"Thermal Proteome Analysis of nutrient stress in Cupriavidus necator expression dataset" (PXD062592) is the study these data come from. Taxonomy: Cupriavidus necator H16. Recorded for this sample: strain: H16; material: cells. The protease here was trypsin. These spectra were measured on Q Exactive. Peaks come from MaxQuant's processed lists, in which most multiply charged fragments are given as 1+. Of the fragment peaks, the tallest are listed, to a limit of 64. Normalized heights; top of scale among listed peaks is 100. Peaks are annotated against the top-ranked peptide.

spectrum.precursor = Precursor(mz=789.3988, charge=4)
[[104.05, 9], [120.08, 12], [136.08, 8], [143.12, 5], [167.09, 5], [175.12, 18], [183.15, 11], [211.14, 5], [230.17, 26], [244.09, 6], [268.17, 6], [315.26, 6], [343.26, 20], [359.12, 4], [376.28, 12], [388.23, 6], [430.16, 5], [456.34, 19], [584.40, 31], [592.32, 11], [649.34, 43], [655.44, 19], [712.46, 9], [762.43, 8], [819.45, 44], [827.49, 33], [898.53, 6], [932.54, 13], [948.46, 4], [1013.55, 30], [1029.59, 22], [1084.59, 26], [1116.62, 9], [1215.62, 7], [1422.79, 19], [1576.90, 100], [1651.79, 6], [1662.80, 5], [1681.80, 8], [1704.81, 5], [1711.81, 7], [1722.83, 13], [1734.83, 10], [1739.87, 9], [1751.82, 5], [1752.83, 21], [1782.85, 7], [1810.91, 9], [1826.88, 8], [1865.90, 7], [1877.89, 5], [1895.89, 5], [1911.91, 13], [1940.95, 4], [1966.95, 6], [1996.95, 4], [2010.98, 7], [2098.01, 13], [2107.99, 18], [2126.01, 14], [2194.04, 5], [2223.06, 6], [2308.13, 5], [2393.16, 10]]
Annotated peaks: 104.05 (immonium M); 120.08 (immonium F); 175.12 (y1); 183.15 (PL-CO internal); 211.14 (PL internal); 230.17 (tag ion); 244.09 (AGD internal); 268.17 (PLG internal); 315.26 (a1); 343.26 (b1); 359.12 (GDAD internal); 388.23 (y4); 456.34 (b2); 584.40 (b3); 592.32 (y6); 649.34 (y7); 655.44 (b4); 712.46 (b5); 762.43 (y8); 819.45 (y9); 827.49 (b6); 898.53 (b7); 932.54 (y10); 1013.55 (b8); 1029.59 (y11); 1084.59 (b9); 1116.62 (y12); 1215.62 (b10); 1681.80 (y18-NH3); 1751.82 (b16); 1826.88 (y20); 2098.01 (a20); 2107.99 (b20-H2O); 2126.01 (b20); 2223.06 (b21); 2393.16 (b23)
Call: [TMT6plex]-LIQAGDADAMLAGGAESTVSPLGIGGFAAAR with a calcium ion in place of two protons (+37.947 Da); the site is not settled [good, 90%]
Organism: Cupriavidus necator; Measured neutral mass: 3153.566 Da